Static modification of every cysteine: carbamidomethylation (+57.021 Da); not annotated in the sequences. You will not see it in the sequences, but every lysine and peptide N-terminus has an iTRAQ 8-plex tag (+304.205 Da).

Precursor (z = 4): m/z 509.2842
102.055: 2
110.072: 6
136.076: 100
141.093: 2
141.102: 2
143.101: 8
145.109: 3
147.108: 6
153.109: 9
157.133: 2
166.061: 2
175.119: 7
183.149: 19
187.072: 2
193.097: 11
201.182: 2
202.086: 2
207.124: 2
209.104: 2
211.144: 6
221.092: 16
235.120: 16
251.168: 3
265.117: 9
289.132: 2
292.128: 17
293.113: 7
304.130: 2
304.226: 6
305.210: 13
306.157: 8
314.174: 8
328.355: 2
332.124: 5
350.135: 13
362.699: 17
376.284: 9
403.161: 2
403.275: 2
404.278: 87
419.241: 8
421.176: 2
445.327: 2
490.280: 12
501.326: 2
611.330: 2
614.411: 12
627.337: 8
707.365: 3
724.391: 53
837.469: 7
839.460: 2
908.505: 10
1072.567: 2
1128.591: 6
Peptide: VPIYEGYALPHAIMR (confident)
PTMs: only the fixed ones
Chemical formula: C88[13C]7H148N23[15N]O23S
Monoisotopic mass: 2033.1075 Da
Precursor error: +0.1 ppm
Matched intensity: 85%
Peptide ends: one end was not made by the enzyme
Ion assignments:
102.055  imm E
110.072  imm H
136.076  imm Y
175.119  y1
183.149  PI-CO internal
187.072  EG internal
193.097  GY-CO internal
209.104  HA internal
211.144  PI internal
221.092  GY internal
265.117  YE-CO internal
289.132  y2-NH3
292.128  GYA internal
293.113  YE internal
305.210  whole tag
306.157  y2
314.174  y5^2
332.124  YEG-H2O internal
350.135  YEG internal
362.699  y6^2
376.284  a1
404.278  b1
419.241  y3
490.280  y4
501.326  b2
614.411  b3
627.337  y5
707.365  y6-NH3
724.391  y6
837.469  y7
908.505  y8
1128.591  y10

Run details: Protein digestion was performed with trypsin. Note that the instrument was Q Exactive.